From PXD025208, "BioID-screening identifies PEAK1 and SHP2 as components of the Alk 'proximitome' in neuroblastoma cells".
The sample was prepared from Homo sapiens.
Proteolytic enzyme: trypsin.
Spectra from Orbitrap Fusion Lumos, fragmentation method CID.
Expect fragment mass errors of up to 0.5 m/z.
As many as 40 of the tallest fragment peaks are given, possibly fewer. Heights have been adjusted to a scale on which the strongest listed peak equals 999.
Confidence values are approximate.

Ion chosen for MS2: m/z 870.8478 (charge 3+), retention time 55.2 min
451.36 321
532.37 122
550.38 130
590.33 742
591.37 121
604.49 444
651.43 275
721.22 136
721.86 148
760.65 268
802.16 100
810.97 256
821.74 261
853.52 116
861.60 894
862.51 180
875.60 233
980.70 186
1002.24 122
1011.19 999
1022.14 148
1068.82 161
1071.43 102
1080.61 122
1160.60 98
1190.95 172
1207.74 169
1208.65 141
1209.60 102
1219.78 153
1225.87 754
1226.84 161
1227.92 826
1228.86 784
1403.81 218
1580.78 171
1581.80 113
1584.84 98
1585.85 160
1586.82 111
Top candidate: (+304.21)-GLN(+0.98)GQK(+304.21)PSGATEPITVK(+304.21)
Probability: 0.99
Also possible: none in contention
Modified residues: a TMTpro tag on the N-terminus, deamidation on N3, a TMTpro tag on K6 and a TMTpro tag on K17
Monoisotopic mass: 2609.5210 Da
Intensity explained: 60%
Measured neutral mass: 2609.522 Da
Order taken from the database: G1-L2, G4-K6, P7-S8, G9-A10, P13-I14
Fragment annotation: 451.36 (y1), 532.37 (y2-H2O), 550.38 (y2), 590.33 (b3), 591.37 (b3 M+1), 604.49 (b6²⁺), 651.43 (y3), 760.65 (b10²⁺), 802.16 (b11-H2O²⁺), 810.97 (b11²⁺), 861.60 (y5), 862.51 (y5 M+1), 875.60 (b12²⁺), 980.70 (b14²⁺), 1002.24 (y14-H2O²⁺), 1011.19 (y14²⁺), 1022.14 (b15-H2O²⁺), 1068.82 (y15²⁺), 1080.61 (b16²⁺), 1207.74 (b6), 1208.65 (b6 M+1), 1219.78 (y9), 1403.81 (y11)